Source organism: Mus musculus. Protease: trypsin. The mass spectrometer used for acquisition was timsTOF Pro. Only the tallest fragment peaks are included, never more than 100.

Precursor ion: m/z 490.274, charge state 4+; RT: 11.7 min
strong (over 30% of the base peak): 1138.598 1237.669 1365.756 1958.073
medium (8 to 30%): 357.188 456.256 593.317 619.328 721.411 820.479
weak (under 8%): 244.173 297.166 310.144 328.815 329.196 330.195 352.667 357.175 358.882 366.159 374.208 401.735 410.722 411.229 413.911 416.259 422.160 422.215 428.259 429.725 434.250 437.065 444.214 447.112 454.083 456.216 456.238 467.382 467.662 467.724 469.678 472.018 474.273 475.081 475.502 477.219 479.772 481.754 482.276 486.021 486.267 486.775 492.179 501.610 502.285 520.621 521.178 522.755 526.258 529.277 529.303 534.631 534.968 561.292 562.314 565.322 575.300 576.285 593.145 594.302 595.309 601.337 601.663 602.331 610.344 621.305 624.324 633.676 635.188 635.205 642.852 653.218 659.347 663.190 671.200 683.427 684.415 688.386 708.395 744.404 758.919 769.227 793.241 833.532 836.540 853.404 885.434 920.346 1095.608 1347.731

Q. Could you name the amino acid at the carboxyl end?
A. That is arginine (R).

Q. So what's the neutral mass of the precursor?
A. With 1.00728 as the proton mass, (m/z − 1.00728) × 4 = 1957.067 Da.

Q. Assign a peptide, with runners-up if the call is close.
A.
1. RAEVHKVPRPENEQLR - 99%

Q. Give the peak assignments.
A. b5++ at 297.166; a3 at 329.196; b3 at 357.188; b7-H2O++ at 401.735; y3 at 416.259; a4 at 428.259; b4 at 456.256; parent-NH3++++ at 486.021; y12+++ at 501.610; y13+++ at 534.631; y13+++ 13C at 534.968; y9-NH3++ at 561.292; a5 at 565.322; b5-H2O at 575.300; b5-NH3 at 576.285; b5 at 593.317; int. PRPEN at 594.302; y15+++ at 601.337; y10++ at 619.328; y5 at 659.347; b6 at 721.411; b7 at 820.479; y7 at 885.434; y9 at 1138.598; y10 at 1237.669; y11-H2O at 1347.731; y11 at 1365.756; parent at 1958.073

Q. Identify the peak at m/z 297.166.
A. Assignment for m/z 297.166: b5++, i.e. the first 5 residues (RAEVH), charge 2+.

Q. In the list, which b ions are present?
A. b3, b4, b5, b6 and b7.

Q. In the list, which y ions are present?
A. y3, y5, y7, y9, y10, y11, y12, y13 and y15.